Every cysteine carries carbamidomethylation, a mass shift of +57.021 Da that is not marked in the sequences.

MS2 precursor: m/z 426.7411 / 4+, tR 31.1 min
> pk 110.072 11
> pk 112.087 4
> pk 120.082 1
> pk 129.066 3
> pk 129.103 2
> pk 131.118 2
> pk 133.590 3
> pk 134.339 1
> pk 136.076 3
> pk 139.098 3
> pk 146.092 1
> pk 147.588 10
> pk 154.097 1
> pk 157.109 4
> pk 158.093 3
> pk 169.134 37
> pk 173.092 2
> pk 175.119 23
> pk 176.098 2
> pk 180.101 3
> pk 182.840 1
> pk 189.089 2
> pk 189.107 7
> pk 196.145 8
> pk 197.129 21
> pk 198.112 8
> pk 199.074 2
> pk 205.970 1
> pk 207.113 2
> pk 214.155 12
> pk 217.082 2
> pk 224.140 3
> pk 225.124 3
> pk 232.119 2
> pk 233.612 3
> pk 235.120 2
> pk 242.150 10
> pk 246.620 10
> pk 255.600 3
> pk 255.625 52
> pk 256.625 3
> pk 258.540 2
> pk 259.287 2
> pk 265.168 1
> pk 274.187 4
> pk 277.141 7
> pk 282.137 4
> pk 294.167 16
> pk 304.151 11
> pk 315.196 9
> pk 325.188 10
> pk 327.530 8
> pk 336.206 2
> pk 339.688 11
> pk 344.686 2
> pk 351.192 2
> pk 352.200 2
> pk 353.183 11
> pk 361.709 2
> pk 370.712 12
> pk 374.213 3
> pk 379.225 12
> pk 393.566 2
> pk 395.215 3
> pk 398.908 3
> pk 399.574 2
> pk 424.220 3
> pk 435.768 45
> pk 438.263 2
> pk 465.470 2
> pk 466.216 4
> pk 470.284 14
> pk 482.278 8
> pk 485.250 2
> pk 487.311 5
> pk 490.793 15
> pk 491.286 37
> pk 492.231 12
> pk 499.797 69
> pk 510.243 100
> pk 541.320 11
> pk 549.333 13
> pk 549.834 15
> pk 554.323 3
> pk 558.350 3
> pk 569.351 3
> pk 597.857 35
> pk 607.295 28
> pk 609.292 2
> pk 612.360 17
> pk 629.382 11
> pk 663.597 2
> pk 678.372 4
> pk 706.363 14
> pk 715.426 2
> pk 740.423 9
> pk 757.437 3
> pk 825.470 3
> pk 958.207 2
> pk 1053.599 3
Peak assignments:
175.119	y1 +R
274.187	y2 +V
487.311	y4 +GR
558.350	y5 +A
629.382	y6 +A
315.196	y6++
757.437	y7 +Q
379.225	y7++
435.768	y8++ +L
499.797	y9++ +Q
549.333	y10++ +V
597.857	y11++ +P
398.908	y11+++
294.167	b2 +RH
147.588	b2++
395.215	b3 +T
198.112	b3++
510.243	b4 +D
255.625	b4++
607.295	b5 +P
304.151	b5++
706.363	b6 +V
157.109	y1-H2O
158.093	y1-NH3
470.284	y4-NH3
541.320	y5-NH3
612.360	y6-NH3
740.423	y7-NH3
370.712	y7-NH3++
491.286	y9-NH3++
277.141	b2-NH3
189.107	b3-H2O++
492.231	b4-H2O
246.620	b4-H2O++
678.372	a6
129.066	int AG
169.134	int PV-CO
189.089	int TD-CO
197.129	int PV
199.074	int TD-H2O
214.155	int QL-CO
217.082	int TD
242.150	int QL
325.188	int PVQ
110.072	immonium H
112.087	immonium R-NH3
549.834	y10++ 13C
Hits:
1) RHTDPVQLQAAGRVR (secure, 99%)
PTMs: none; Formula: C71H122N28O21; Calculated monoisotopic mass: 1702.9339 Da; Mass error: +0.8 ppm; Share of listed intensity explained: 82%; Observed mass: 1702.935 Da

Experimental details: Taxonomy: Homo sapiens. Cleaved with trypsin. These are HCD spectra.